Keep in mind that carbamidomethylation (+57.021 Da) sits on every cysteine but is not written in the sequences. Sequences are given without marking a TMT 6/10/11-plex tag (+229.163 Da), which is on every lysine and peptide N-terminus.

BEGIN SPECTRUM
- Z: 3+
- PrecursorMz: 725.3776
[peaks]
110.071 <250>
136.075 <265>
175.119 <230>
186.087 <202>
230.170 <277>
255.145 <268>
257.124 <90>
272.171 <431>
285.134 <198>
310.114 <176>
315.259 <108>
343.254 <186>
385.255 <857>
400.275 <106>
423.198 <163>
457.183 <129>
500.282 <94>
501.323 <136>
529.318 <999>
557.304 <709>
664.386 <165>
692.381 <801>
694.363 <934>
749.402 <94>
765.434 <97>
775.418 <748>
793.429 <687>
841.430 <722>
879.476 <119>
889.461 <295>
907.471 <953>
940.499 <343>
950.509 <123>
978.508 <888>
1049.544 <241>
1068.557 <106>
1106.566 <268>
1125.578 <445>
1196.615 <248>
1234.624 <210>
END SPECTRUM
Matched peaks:
mz,ion
529.318,b(3)
907.471,b(6)
694.363,y(6)
978.508,b(7)
385.255,y(3)
692.381,b(4)
775.418,b(5)-H2O
841.430,y(7)
557.304,y(5)
793.429,b(5)
1125.578,y(10)
272.171,y(2)
940.499,y(8)
889.461,b(6)-H2O
230.170,whole tag
255.145,y(2)-NH3
1106.566,b(9)
136.075,imm(Y)
110.071,imm(H)
1196.615,y(11)
1049.544,b(8)
175.119,y(1)
1234.624,b(10)
186.087,internal NA
285.134,internal FH
343.254,b(1)
310.114,internal HGD
664.386,a(4)
423.198,internal HGDI
501.323,a(3)
457.183,internal FHGD
950.509,a(7)
879.476,a(6)
315.259,a(1)
400.275,b(2)
1068.557,y(9)
765.434,a(5)
500.282,y(4)
257.124,internal NAA
Suggested sequence: IGEYTNAAGQVFHGDIPR
Conf.: confident, 99%
Error: -0.4 ppm
Bonds covered: 17 of 17
Cleavage: one end was not made by the enzyme

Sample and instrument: Digestion: trypsin. Which instrument? Orbitrap Fusion Lumos.